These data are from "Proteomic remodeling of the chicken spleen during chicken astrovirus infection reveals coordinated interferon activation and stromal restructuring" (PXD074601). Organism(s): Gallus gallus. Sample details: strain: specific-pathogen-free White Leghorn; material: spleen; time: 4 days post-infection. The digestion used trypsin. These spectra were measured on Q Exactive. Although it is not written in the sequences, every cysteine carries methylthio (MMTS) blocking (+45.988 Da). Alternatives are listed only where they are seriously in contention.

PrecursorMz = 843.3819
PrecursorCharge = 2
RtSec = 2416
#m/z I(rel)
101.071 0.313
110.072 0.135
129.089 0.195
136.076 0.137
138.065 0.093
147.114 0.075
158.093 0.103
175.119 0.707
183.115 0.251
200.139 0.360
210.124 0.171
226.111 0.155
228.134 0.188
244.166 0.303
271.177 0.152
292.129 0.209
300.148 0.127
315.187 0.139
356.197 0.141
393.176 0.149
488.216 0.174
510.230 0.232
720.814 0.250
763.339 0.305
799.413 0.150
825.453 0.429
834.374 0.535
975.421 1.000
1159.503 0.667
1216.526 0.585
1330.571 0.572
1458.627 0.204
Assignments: y1 = 175.119, y6 = 763.339, y8 = 975.421, y8++ = 488.216, y10 = 1159.503, y11 = 1216.526, y12 = 1330.571, y13 = 1458.627, b2 = 228.134, b3 = 356.197, y1-NH3 = 158.093, y13-H2O++ = 720.814, b2-H2O = 210.124, b5-NH3 = 510.230, a1 = 101.071, a2 = 200.139, p-H2O++ = 834.374
Candidate: QVQNGPSPDEMEAQR
Confidence: 99%
Mods: none
Theoretical neutral mass: 1684.7475 Da
Share of listed intensity explained: 71%
Cleavages seen: 7 of 14
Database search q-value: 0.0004
Observed mass: 1684.749 Da